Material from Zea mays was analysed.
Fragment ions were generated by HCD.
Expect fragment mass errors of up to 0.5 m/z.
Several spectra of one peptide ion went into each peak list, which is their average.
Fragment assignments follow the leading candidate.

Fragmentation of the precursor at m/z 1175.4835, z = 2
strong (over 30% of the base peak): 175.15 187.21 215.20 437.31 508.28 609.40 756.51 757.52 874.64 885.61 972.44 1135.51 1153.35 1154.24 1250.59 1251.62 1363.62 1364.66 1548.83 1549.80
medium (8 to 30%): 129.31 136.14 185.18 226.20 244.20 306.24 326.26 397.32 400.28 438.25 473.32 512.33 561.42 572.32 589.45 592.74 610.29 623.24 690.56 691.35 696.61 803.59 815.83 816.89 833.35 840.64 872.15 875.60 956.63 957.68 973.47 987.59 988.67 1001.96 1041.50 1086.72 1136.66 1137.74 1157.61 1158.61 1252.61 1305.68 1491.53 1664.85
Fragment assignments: 175.15 = y1 +R, 306.24 = y2 +M, 437.31 = y3 +M, 508.28 = y4 +A, 609.40 = y5 +T, 756.51 = y6 +F, 885.61 = y7 +E, 972.44 = y8 +S, 1135.51 = y9 +Y, 1250.59 = y10 +D, 1363.62 = y11 +I, 1549.80 = y13 +GQ(deam), 1664.85 = y14 +D, 215.20 = b2 +DV, 572.32 = b5 +DQN, 987.59 = b9, 187.21 = a2, 136.14 = Y immonium, 438.25 = y3 13C, 610.29 = y5 13C, 973.47 = y8 13C, 988.67 = b9 13C, 1136.66 = y9 13C, 1251.62 = y10 13C, 1364.66 = y11 13C
Peptide call: DVDQNNDGQ(deam)IDYSEFTAMMR
Confidence: 0.50
Runners-up: DVDQNN(deam)DGQIDYSEFTAMMR (prob. 0.35); DVDQN(deam)NDGQIDYSEFTAMMR (prob. 0.05)
Localization is not certain.